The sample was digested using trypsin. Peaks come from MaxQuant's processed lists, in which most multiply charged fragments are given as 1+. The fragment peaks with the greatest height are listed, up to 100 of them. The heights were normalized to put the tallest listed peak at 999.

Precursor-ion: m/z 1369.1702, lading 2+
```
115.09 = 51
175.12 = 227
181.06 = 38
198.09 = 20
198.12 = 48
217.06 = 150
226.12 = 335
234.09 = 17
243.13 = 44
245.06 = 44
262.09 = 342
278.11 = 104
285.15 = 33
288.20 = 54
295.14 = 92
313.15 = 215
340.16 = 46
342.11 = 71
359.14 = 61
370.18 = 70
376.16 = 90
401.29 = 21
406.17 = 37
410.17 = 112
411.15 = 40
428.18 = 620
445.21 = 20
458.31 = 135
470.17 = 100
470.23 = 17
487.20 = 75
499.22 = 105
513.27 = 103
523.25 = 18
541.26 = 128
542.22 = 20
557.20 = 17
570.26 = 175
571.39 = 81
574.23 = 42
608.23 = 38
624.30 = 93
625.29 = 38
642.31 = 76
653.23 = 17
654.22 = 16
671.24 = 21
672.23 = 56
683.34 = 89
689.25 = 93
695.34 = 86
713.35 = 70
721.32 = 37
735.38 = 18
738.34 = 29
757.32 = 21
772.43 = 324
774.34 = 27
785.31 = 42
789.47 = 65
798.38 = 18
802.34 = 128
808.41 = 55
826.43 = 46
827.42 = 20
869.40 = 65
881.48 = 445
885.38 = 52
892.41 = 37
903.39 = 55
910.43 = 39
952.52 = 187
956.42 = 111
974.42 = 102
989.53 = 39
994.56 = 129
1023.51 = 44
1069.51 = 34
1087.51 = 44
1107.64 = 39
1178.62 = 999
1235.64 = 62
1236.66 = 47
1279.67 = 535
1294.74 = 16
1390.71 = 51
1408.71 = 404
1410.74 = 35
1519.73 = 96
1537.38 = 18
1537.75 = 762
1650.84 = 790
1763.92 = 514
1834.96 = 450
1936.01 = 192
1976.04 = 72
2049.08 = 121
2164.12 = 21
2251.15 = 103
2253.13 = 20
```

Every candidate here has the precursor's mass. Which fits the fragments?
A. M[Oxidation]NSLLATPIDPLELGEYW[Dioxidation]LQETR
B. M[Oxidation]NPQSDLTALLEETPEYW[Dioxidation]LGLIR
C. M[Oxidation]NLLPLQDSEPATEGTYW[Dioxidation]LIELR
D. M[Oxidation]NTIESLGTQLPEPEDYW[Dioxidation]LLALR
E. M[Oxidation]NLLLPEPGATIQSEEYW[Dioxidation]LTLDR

B - M[Oxidation]NPQSDLTALLEETPEYW[Dioxidation]LGLIR. Number of matched b and y ions: 2 for A, 27 for B, 4 for C, 4 for D and 2 for E.

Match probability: 90%
Matched peaks: y9 at 1178.62, y13 at 1650.84, y12 at 1537.75, int(PQSD) at 428.18, y10 at 1279.67, y14 at 1763.92, y15 at 1834.96, y11 at 1408.71, b2 at 262.09, int(PQ) at 226.12, y6-NH3 at 772.43, y1 at 175.12, int(PQS) at 313.15, y16 at 1936.01, y7 at 952.52, y4 at 458.31, int(PQSDL) at 541.26, b7 at 802.34, y17 at 2049.08, b9-H2O at 956.42, y19 at 2251.15, b9 at 974.42, b4-NH3 at 470.17, y12-H2O at 1519.73, b6 at 689.25, b3-CH4SO at 295.14, y5 at 571.39, int(PQSDLT) at 642.31, b4 at 487.20, b3-NH3 at 342.11, y6 at 789.47, b3 at 359.14, b6-NH3 at 672.23, b8 at 903.39, y2 at 288.20, b8-H2O at 885.38, y11-H2O at 1390.71, int(PQ-CO) at 198.12, int(NPQ) at 340.16, b10 at 1087.51, b2-NH3 at 245.06, b10-CH4SO at 1023.51, int(LE) at 243.13, b5 at 574.23, b7-NH3 at 785.31, b9-CH4SO at 910.43, int(PEYW[Dioxidation]) at 608.23, int(PEYW[Dioxidation]L) at 721.32, b7-CH4SO at 738.34, a7 at 774.34, b6-H2O at 671.24, y18 at 2164.12, y3 at 401.29, b2-CH4SO at 198.09, a2 at 234.09, b5-NH3 at 557.20